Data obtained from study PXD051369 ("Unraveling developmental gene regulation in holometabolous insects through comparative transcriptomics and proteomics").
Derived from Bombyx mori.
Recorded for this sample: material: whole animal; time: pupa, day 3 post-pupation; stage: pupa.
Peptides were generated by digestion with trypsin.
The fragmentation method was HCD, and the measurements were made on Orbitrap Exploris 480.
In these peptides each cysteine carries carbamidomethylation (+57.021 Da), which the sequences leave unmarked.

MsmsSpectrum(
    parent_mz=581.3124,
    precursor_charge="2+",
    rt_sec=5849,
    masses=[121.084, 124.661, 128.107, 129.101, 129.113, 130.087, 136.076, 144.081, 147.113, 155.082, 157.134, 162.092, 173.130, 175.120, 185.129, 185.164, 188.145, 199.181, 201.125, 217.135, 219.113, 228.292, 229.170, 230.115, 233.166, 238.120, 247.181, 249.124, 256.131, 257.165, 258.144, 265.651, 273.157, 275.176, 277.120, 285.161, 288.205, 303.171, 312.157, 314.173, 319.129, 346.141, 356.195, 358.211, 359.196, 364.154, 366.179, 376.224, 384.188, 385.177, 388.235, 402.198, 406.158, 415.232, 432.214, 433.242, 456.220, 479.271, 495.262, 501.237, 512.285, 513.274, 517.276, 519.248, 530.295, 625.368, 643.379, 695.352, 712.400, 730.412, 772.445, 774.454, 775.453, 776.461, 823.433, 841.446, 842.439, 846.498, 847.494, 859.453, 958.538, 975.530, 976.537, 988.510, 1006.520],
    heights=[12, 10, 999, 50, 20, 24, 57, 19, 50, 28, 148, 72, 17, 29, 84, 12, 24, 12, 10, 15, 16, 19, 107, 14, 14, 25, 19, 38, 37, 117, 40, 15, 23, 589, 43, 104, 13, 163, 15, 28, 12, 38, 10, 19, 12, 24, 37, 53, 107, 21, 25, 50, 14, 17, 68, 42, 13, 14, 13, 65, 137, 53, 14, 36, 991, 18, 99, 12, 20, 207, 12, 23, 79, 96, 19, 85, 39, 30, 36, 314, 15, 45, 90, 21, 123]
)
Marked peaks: 147.113 y1, 275.176 y2, 376.224 y3, 433.242 y4, 530.295 y5, 265.651 y5²⁺, 643.379 y6, 730.412 y7, 859.453 y8, 1006.520 y9, 303.171 b2, 432.214 b3, 519.248 b4, 129.101 y1-H2O, 130.087 y1-NH3, 258.144 y2-NH3, 358.211 y3-H2O, 359.196 y3-NH3, 415.232 y4-H2O, 512.285 y5-H2O, 513.274 y5-NH3, 625.368 y6-H2O, 712.400 y7-H2O, 841.446 y8-H2O, 988.510 y9-H2O, 285.161 b2-H2O, 501.237 b4-H2O, 128.107 a1, 155.082 int(PG), 173.130 int(SL-CO), 201.125 int(SL), 230.115 int(TQ), 238.120 int(PGT-H2O), 249.124 int(FE-CO), 256.131 int(PGT), 277.120 int(FE), 346.141 int(FES-H2O), 364.154 int(FES), 384.188 int(PGTQ), 129.113 a1 13C
Peptide call: (+42.01)-LFESLPGTQK (85%)
Modifications: acetylation on the N-terminus
Molecular formula: C53H84N12O17
Precursor mass error: +2.2 ppm
Cleavages seen: 9 of 9
Neutral mass: 1160.610 Da
Order not shown by the fragments: none